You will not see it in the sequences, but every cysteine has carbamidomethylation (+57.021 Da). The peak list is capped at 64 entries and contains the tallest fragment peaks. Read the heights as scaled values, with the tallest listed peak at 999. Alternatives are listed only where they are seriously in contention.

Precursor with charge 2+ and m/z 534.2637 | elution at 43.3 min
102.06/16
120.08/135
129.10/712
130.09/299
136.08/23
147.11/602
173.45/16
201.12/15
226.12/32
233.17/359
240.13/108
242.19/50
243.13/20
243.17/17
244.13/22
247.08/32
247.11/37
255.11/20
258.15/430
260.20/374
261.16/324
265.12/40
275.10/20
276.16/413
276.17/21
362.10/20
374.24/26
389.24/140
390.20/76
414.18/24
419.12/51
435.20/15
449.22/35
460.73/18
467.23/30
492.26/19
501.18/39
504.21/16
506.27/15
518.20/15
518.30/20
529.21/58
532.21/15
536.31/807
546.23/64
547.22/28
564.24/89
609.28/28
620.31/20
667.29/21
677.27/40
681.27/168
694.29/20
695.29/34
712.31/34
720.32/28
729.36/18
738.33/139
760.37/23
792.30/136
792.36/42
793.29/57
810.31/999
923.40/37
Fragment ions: {"y1": 147.11, "y2": 261.16, "y3": 374.24, "y5": 620.31, "y7": 792.36, "y8 2+": 460.73, "b2": 276.17, "b6": 694.29, "y1-H2O": 129.10, "y1-NH3": 130.09, "y2-NH3": 244.13, "b6-NH3": 677.27, "internal DMD": 362.10, "internal GDMD": 419.12, "immonium F": 120.08}
ID: FKGDMDINK
Assignment confidence: very strong
Theoretical neutral mass: 1066.5117 Da; Backbone bonds with an ion: 6 of 8; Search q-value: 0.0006; From protein: Beta-eliminating lyase (tnaA, D5RF17); Taxon: Fusobacterium nucleatum; Observed mass: 1066.513 Da

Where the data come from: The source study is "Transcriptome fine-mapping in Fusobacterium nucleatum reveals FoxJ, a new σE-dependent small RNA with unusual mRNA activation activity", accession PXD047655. Organism: Fusobacterium nucleatum subsp. nucleatum ATCC 23726. Conditions of this sample: strain: ATCC 23726; material: cells; genome: NZ_CP028109.1. The protein sample was treated with trypsin for digestion. Fragmentation was carried out by HCD, with Orbitrap Fusion as the instrument.